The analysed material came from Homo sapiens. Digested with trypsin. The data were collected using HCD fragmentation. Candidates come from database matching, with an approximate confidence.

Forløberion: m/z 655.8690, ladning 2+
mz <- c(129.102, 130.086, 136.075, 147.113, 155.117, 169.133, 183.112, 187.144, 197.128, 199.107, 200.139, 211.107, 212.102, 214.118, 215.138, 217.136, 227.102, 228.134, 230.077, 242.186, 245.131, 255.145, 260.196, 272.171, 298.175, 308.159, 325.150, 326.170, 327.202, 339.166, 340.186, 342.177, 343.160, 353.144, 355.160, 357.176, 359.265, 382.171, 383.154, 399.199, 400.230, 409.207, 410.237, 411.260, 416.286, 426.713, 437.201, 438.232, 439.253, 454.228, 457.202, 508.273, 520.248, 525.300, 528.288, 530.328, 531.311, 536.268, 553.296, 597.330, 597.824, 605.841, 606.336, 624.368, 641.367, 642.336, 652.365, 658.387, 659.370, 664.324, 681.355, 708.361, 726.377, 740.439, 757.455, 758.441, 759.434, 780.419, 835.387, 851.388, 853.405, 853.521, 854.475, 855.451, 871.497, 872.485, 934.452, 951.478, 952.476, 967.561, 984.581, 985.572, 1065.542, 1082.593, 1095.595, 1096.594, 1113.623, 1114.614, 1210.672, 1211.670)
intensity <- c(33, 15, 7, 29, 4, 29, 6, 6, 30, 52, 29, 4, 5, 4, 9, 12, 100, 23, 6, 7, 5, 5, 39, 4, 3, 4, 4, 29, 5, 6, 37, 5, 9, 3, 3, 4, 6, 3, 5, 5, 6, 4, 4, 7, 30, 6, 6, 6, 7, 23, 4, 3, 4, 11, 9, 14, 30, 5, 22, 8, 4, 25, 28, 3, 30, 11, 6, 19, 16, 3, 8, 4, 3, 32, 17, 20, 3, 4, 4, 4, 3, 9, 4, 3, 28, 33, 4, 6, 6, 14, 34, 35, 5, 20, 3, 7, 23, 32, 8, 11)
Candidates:
#1 VPELNVQN[+0.9840]GVLK: very likely, 95%
Modifications: deamidation on N8
Theoretical neutral mass: 1309.7242 Da
Precursor mass error: -0.5 ppm
Backbone bonds with an ion: 11 of 11
Protein match: Splicing factor 3B subunit 1 (SF3B1, O75533)
Protein positions: 1138-1149
Measured neutral mass: 1309.723 Da
Stretches of unproven order: none
Peak annotations: 260.196: y_2 | 340.186: internal PEL | 985.572: y_9 | 872.485: y_8 | 129.102: y_1-H2O | 1114.614: y_10 | 531.311: y_5 | 197.128: b_2 | 416.286: y_4 | 326.170: b_3 | 147.113: y_1 | 169.133: a_2 | 606.336: y_11(2+) | 454.228: internal PELN | 553.296: b_5 | 758.441: y_7 | 659.370: y_6 | 130.086: y_1-NH3 | 642.336: y_6-NH3 | 1211.670: y_11 | 525.300: a_5 | 343.160: internal VQN[+0.9840] | 597.330: y_11-H2O(2+) | 681.355: internal PELNVQ | 242.186: y_2-H2O | 1096.594: y_10-H2O | 439.253: b_4 | 411.260: a_4 | 952.476: b_9 | 652.365: b_6 | 339.166: internal ELN-H2O | 359.265: y_3 | 327.202: internal LNV | 342.177: internal NVQ | 536.268: b_5-NH3 | 457.202: internal NVQN[+0.9840] | 357.176: internal ELN | 780.419: b_7 | 597.824: y_11-NH3(2+) | 308.159: b_3-H2O | 934.452: b_9-H2O | 624.368: a_6 | 855.451: y_8-NH3 | 298.175: a_3